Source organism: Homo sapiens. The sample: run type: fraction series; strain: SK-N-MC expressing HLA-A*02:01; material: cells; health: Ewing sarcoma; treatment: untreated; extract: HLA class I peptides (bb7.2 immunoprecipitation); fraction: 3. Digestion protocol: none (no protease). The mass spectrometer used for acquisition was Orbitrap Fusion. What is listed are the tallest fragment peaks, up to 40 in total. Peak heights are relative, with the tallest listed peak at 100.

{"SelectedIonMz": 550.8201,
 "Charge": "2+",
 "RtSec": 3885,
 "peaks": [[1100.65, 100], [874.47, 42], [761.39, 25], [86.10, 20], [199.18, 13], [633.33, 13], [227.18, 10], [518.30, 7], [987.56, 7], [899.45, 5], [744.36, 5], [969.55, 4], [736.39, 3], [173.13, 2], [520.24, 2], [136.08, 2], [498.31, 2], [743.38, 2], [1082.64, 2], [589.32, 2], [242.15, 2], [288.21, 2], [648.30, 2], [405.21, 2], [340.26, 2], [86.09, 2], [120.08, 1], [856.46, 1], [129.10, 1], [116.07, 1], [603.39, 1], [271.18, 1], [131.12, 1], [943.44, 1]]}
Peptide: LLLQDTERL - firm
Modifications: none
Chemical formula: C48H85N13O16
Monoisotopic mass: 1099.6237 Da
Precursor error: +1.7 ppm
Share of listed intensity explained: 89%
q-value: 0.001
Source protein: Glutamate-rich protein 1 (ERICH1, Q86X53)
Species: Homo sapiens
Measured neutral mass: 1099.626 Da
Order taken from the database: T6-E7
Explained peaks: [(288.21, "y2"), (518.30, "y4"), (633.33, "y5"), (761.39, "y6"), (874.47, "y7"), (987.56, "y8"), (227.18, "b2"), (340.26, "b3"), (969.55, "b8"), (271.18, "y2-NH3"), (743.38, "y6-H2O"), (744.36, "y6-NH3"), (856.46, "y7-H2O"), (199.18, "a2"), (1100.65, "precursor"), (242.15, "LQ internal"), (86.10, "L/I immonium")]